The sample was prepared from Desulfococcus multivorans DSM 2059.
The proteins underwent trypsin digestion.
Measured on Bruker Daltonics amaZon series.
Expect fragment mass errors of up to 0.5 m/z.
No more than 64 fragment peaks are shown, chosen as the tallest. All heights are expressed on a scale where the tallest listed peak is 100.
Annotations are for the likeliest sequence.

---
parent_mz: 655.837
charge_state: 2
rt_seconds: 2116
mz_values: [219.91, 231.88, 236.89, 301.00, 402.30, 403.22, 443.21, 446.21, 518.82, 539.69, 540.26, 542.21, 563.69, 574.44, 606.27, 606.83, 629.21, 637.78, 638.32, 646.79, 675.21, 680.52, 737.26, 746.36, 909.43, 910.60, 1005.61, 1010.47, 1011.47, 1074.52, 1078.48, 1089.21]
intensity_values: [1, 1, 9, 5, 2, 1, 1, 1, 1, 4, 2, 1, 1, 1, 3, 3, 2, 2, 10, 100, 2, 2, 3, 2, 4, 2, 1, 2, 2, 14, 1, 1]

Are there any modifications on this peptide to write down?
No, none to report.

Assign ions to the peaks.
m/z 301.00: y3+ +PGK
m/z 402.30: y4+ +T
m/z 737.26: y7+ +ATY
m/z 1074.52: y10+ +SSY
m/z 606.27: y11++ +H
m/z 236.89: b2+ +VH
m/z 746.36: b7+
m/z 909.43: b8+ +Y
m/z 1010.47: b9+ +T
m/z 646.79: prec-H2O++
m/z 910.60: b8+ isotope

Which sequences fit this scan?
VHSSYATYTPGK [0.99]

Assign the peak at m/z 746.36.
The ion b7+ accounts for m/z 746.36: the first 7 residues (VHSSYAT), charge 1+.

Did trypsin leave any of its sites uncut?
Zero missed sites.